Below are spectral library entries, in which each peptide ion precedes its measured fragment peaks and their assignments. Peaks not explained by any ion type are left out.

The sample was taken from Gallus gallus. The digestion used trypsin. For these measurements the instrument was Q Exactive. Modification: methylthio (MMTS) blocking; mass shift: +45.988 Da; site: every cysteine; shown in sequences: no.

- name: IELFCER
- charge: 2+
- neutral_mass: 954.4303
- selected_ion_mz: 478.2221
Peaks
102.054; 16.9% [imm. E] | 112.087; 4.8% [imm. R-NH3] | 120.081; 37.3% [imm. F] | 175.118; 47.6% [y1] | 215.139; 100.0% [a2] |
243.134; 49.2% [b2] | 436.131; 9.2% [y3-NH3] | 453.160; 20.6% [y3] | 713.313; 92.8% [y5] | 842.353; 56.4% [y6]
//
Probability: 90%